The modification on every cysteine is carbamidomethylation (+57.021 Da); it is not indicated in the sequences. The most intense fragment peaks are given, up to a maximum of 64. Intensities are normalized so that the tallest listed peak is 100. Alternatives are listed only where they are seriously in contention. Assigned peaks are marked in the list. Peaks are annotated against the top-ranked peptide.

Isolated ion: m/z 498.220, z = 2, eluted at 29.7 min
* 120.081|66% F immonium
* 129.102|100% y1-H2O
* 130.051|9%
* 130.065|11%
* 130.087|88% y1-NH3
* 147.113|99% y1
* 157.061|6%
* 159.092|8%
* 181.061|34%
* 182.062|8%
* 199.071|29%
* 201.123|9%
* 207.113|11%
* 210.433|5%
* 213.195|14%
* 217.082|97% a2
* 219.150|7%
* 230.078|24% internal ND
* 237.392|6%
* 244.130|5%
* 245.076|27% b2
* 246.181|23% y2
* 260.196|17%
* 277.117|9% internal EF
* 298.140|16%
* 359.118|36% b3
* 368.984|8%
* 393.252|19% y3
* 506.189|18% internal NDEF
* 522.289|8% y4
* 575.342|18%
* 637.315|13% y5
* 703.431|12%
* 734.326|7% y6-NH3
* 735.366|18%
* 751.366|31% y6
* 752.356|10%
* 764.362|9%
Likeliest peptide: DENDEFVK, 0.99
Modified residues: none | Formula: C42H62N10O18 | Intensity explained: 71% | Observed mass: 994.425 Da

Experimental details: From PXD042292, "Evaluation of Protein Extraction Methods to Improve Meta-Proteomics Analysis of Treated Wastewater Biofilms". Proteolysis was carried out with trypsin. Analysis was carried out on Q Exactive HF.